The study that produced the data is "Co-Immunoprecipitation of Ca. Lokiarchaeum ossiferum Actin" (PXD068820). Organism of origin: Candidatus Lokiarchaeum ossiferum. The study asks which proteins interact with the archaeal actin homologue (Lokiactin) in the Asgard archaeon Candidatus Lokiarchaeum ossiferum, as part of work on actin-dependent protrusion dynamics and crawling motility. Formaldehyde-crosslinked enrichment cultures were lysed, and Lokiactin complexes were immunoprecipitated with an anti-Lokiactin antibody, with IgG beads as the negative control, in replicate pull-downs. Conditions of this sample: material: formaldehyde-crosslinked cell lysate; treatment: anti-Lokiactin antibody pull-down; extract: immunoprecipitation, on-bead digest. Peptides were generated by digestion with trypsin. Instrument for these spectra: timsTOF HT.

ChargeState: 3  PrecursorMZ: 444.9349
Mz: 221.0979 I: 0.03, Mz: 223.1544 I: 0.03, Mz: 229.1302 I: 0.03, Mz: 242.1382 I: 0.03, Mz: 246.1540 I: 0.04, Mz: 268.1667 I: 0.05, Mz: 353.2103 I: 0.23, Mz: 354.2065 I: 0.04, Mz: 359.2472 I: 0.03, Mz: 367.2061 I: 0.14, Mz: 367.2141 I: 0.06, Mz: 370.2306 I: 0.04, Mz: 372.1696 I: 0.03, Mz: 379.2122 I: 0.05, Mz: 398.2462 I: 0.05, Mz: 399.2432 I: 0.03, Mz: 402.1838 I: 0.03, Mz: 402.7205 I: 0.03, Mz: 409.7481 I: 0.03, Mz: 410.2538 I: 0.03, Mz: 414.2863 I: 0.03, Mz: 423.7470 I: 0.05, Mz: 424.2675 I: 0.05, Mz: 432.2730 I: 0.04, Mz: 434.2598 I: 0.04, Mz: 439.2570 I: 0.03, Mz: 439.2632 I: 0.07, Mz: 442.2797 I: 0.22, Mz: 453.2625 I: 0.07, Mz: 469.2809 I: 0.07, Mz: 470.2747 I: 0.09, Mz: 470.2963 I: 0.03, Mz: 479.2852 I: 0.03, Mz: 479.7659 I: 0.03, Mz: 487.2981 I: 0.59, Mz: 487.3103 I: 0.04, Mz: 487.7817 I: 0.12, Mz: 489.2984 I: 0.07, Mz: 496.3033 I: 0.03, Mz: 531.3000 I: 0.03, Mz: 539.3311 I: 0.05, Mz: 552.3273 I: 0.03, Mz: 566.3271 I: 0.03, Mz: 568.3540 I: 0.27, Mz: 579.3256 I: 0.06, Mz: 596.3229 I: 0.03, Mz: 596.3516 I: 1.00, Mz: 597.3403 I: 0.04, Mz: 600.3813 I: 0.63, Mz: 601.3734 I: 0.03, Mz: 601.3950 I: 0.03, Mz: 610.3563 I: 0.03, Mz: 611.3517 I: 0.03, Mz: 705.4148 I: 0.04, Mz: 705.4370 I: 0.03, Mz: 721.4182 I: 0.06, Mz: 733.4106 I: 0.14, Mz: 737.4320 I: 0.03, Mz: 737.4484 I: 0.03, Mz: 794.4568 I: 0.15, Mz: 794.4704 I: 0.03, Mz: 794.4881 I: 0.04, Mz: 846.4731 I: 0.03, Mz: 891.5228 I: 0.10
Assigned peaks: 246.1540 -> y2 +AR; 359.2472 -> y3 +I; 487.2981 -> y4 +Q; 600.3813 -> y5 +L; 737.4484 -> y6 +H; 794.4568 -> y7 +G; 891.5228 -> y8 +P; 442.2797 -> b4; 539.3311 -> b5 +P; 596.3516 -> b6 +G; 733.4106 -> b7 +H; 367.2061 -> b7²⁺; 423.7470 -> b8²⁺ +L; 487.7817 -> b9²⁺ +Q; 229.1302 -> y2-NH3; 470.2747 -> y4-NH3; 424.2675 -> b4-H2O; 579.3256 -> b6-NH3; 568.3540 -> a6; 705.4148 -> a7; 439.2570 -> parent-NH3³⁺; 379.2122 -> int. HLQ
Sequence: RLATPGHLQIAR
Certainty: firm
Formula: C58H101N21O15; Precursor error: +3.2 ppm; Share of listed intensity explained: 68%; Bond coverage: 7 of 11; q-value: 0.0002